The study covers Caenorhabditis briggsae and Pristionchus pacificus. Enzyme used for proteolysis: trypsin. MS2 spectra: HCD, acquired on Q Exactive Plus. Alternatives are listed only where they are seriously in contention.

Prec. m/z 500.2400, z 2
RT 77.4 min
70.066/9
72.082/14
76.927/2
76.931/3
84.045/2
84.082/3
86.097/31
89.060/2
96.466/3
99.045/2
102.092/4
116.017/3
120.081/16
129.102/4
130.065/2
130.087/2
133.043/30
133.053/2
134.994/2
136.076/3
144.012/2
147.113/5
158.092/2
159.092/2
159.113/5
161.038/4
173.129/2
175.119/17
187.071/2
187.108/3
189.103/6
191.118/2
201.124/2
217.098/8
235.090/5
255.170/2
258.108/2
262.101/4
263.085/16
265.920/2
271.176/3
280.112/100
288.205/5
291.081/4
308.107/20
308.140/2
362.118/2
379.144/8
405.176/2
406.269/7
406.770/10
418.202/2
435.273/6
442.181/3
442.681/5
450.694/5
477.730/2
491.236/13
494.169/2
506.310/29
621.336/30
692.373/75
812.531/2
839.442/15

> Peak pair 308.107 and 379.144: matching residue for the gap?
That is a gap of 71.037, so it matches alanine (A) (residue mass 71.037).

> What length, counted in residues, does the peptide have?
8 residues.

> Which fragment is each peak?
175.12: y1
288.21: y2
435.27: y3
506.31: y4
621.34: y5
692.37: y6
839.44: y7
308.11: b2
379.14: b3
494.17: b4
158.09: y1-NH3
271.18: y2-NH3
133.04: a1
280.11: a2
491.24: prec-H2O²⁺
187.07: int AD
258.11: int ADA
405.18: int FADA
86.10: imm L/I
120.08: imm F

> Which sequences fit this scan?
1. C(cam)FADAFIR [near certain, 99%]